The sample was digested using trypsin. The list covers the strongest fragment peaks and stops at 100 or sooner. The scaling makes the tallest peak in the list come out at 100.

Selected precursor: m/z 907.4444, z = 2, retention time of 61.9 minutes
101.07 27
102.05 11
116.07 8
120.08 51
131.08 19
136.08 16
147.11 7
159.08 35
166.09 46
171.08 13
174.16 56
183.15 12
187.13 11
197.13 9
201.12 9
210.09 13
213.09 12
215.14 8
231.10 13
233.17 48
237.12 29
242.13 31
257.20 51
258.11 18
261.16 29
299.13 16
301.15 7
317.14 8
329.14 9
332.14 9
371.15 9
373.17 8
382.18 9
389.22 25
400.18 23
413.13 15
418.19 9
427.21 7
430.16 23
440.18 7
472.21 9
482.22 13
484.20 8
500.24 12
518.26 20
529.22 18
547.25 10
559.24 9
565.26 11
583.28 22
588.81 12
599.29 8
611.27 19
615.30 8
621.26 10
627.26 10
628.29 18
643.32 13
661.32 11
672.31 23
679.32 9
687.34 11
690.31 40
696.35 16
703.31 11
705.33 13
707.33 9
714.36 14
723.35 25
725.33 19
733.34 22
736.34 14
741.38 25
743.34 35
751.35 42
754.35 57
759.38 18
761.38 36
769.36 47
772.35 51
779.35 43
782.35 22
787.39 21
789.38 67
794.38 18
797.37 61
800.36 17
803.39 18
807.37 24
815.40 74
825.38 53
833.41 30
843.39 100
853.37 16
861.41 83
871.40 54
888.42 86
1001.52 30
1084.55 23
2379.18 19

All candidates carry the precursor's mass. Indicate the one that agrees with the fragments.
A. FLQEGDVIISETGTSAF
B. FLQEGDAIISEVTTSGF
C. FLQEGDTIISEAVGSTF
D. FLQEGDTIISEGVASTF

Option A: FLQEGDVIISETGTSAF. Totals of matched b and y ions: 9 for A, 5 for B, 6 for C and 6 for D.

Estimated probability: 99%
Assigned peaks:
ion	m/z
y(1)	166.09
y(2)	237.12
y(5)	482.22
y(6)	583.28
b(2)	261.16
b(3)	389.22
b(4)	518.26
b(6)	690.31
b(7)	789.38
y(6)-H2O	565.26
b(6)-H2O	672.31
b(7)-NH3	772.35
a(2)	233.17
a(7)	761.38
immonium Q	101.07
immonium F	120.08